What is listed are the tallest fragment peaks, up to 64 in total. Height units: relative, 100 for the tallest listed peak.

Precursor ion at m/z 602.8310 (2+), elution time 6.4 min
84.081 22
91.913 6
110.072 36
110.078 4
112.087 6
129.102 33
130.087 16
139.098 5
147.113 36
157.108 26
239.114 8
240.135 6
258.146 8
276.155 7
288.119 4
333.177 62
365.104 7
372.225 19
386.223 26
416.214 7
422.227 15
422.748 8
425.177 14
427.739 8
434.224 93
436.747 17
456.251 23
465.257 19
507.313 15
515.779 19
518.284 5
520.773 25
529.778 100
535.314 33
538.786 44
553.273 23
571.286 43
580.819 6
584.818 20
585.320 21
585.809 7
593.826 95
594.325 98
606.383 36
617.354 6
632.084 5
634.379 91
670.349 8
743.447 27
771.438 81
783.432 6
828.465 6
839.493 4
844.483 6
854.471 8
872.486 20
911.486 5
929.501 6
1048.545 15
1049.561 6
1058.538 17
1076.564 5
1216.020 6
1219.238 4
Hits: {"RHQLVHTGEK": "very likely, 90%"}
Elemental formula: C51H85N19O15
Theoretical neutral mass: 1203.6473 Da
Bond coverage: 9 of 9
Observed mass: 1203.647 Da
Assigned peaks: 147.113 is y1, 276.155 is y2, 333.177 is y3, 434.224 is y4, 571.286 is y5, 670.349 is y6, 783.432 is y7, 911.486 is y8, 456.251 is y8^2, 1048.545 is y9, 422.227 is b3, 535.314 is b4, 634.379 is b5, 771.438 is b6, 386.223 is b6^2, 872.486 is b7, 436.747 is b7^2, 929.501 is b8, 465.257 is b8^2, 1058.538 is b9, 529.778 is b9^2, 129.102 is y1-H2O, 130.087 is y1-NH3, 258.146 is y2-H2O, 416.214 is y4-H2O, 553.273 is y5-H2O, 515.779 is y9-H2O^2, 518.284 is b4-NH3, 617.354 is b5-NH3, 854.471 is b7-H2O, 427.739 is b7-H2O^2, 520.773 is b9-H2O^2, 507.313 is a4, 606.383 is a5, 743.447 is a6, 593.826 is precursor-H2O^2, 594.325 is precursor-NH3^2, 239.114 is HT internal, 288.119 is TGE internal, 425.177 is HTGE internal, 84.081 is K-NH3 immonium, 110.072 is H immonium, 112.087 is R-NH3 immonium

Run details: The sample originates from Homo sapiens. The sample: strain: U2OS; treatment: hydroxyurea; time: 24 h; extract: His10-SUMO-2 conjugate purification (denaturing). The protease here was trypsin. The spectra were recorded with HCD fragmentation.